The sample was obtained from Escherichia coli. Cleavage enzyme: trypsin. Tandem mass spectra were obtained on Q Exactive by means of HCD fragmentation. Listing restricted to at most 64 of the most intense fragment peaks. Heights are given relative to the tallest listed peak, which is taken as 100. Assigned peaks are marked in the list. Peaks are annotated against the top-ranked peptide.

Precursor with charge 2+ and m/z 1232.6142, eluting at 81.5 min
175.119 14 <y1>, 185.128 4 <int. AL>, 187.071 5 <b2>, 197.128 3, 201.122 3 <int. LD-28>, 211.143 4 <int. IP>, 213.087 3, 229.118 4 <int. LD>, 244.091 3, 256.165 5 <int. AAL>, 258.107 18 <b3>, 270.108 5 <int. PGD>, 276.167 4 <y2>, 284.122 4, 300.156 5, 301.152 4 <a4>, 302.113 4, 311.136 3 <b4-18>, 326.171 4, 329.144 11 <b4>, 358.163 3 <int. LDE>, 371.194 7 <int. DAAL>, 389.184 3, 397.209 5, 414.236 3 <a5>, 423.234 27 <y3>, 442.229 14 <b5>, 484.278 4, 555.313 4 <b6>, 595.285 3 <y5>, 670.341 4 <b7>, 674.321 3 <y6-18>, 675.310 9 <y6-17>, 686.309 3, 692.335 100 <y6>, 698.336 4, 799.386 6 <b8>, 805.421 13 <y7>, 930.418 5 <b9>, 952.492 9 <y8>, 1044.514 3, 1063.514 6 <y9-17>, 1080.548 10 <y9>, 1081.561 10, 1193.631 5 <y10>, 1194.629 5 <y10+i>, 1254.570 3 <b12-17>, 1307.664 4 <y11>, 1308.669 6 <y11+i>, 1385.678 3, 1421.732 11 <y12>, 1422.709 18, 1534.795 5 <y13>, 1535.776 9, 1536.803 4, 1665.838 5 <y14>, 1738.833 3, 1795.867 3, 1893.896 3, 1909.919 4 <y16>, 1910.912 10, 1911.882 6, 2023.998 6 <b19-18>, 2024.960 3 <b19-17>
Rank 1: ADAALLDEMINNIQFIPGDFTR
Probability correct: 99%
PTMs: none; Formula: C109H170N28O35S; Calculated monoisotopic mass: 2463.2104 Da; Precursor error: +1.4 ppm; Explained intensity: 76%; Bond coverage: 19 of 21; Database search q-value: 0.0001